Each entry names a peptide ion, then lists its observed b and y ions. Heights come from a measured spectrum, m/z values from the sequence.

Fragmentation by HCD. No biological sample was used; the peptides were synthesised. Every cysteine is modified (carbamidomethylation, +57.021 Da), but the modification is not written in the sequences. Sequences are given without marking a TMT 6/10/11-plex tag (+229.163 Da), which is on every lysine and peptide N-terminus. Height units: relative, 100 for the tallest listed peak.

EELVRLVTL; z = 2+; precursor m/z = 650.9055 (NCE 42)
• 132.102 → 11 = y1
• 233.150 → 29 = y2
• 359.213 → 27 = b1
• 428.758 → 72 = b5²⁺
• 471.803 → 7 = y8²⁺
• 485.300 → 14 = b6²⁺
• 488.255 → 56 = b2
• 534.834 → 16 = b7²⁺
• 585.358 → 7 = b8²⁺
• 601.339 → 100 = b3
• 700.408 → 38 = b4
• 813.556 → 18 = y7
• 942.598 → 22 = y8

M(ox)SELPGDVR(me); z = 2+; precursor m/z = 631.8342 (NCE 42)
• 189.135 → 21 = y1
• 288.203 → 100 = y2
• 377.206 → 1 = b1
• 557.304 → 4 = y5
• 593.280 → 3 = b3
• 670.388 → 3 = y6
• 706.364 → 2 = b4
• 799.431 → 3 = y7
• 886.463 → 3 = y8

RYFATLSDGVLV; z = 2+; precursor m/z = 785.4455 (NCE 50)
• 118.086 → 20 = y1
• 231.170 → 68 = y2
• 386.271 → 100 = b1
• 491.290 → 33 = b6²⁺
• 534.806 → 23 = b7²⁺
• 549.335 → 28 = b2
• 592.319 → 73 = b8²⁺
• 620.830 → 12 = b9²⁺
• 696.403 → 35 = b3
• 767.440 → 39 = b4
• 868.488 → 41 = b5
• 1068.604 → 18 = b7
• 1183.631 → 97 = b8
• 1184.620 → 35 = y11
• 1240.652 → 8 = b9

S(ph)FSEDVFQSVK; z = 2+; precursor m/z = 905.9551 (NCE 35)
• 376.276 → 100 = y1
• 397.169 → 26 = b1
• 475.344 → 27 = y2
• 544.237 → 1 = b2
• 562.376 → 52 = y3
• 631.269 → 2 = b3
• 634.340 → 4 = y9²⁺
• 690.435 → 30 = y4
• 760.312 → 5 = b4
• 837.503 → 37 = y5
• 875.339 → 21 = b5
• 936.572 → 35 = y6
• 974.407 → 9 = b6
• 1051.599 → 11 = y7
• 1121.475 → 4 = b7
• 1180.641 → 8 = y8
• 1267.673 → 10 = y9
• 1414.742 → 9 = y10

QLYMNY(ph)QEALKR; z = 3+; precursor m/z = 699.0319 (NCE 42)
• 175.119 → 54 = y1
• 266.692 → 6 = y2²⁺
• 323.234 → 6 = y3²⁺
• 358.229 → 100 = b1
• 358.753 → 33 = y4²⁺
• 423.274 → 5 = y5²⁺
• 471.313 → 69 = b2
• 487.303 → 3 = y6²⁺
• 532.377 → 4 = y2
• 608.818 → 3 = y7²⁺
• 634.376 → 57 = b3
• 645.461 → 3 = y3
• 665.840 → 3 = y8²⁺
• 716.498 → 11 = y4
• 731.360 → 5 = y9²⁺
• 765.417 → 24 = b4
• 812.891 → 5 = y10²⁺
• 845.541 → 6 = y5
• 869.433 → 3 = y11²⁺
• 879.460 → 25 = b5
• 960.988 → 1 = b11²⁺
• 973.599 → 4 = y6
• 1122.489 → 2 = b6
• 1330.672 → 1 = y8
• 1379.590 → 1 = b8
• 1461.712 → 2 = y9

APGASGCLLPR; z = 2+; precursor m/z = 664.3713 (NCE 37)
• 175.119 → 10 = y1
• 272.172 → 20 = y2
• 301.207 → 62 = b1
• 385.256 → 5 = y3
• 398.260 → 1 = b2
• 455.282 → 3 = b3
• 498.340 → 5 = y4
• 514.271 → 5 = y10²⁺
• 526.319 → 9 = b4
• 613.351 → 6 = b5
• 658.370 → 2 = y5
• 670.372 → 9 = b6
• 715.392 → 5 = y6
• 802.424 → 14 = y7
• 830.403 → 28 = b7
• 873.461 → 5 = y8
• 930.483 → 15 = y9
• 943.487 → 19 = b8
• 1027.535 → 100 = y10
• 1056.571 → 9 = b9

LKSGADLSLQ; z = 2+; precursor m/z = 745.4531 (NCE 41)
• 147.076 → 6 = y1
• 260.160 → 1 = y2
• 343.254 → 4 = b1
• 458.305 → 4 = b5²⁺
• 515.818 → 100 = b6²⁺
• 572.361 → 14 = b7²⁺
• 615.877 → 16 = b8²⁺
• 672.419 → 1 = b9²⁺
• 700.512 → 3 = b2
• 787.544 → 1 = b3
• 844.566 → 2 = b4
• 915.603 → 2 = b5
• 1030.630 → 16 = b6
• 1143.714 → 2 = b7
• 1230.746 → 2 = b8

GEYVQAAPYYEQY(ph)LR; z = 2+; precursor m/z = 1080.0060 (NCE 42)
• 175.119 → 41 = y1
• 287.192 → 23 = b1
• 288.203 → 9 = y2
• 416.234 → 100 = b2
• 531.233 → 6 = y3
• 579.298 → 77 = b3
• 659.291 → 8 = y4
• 678.366 → 40 = b4
• 806.425 → 52 = b5
• 877.462 → 31 = b6
• 948.499 → 22 = b7
• 951.397 → 6 = y6
• 1208.615 → 2 = b9
• 1211.513 → 13 = y8
• 1282.550 → 4 = y9
• 1353.588 → 4 = y10
• 1500.721 → 4 = b11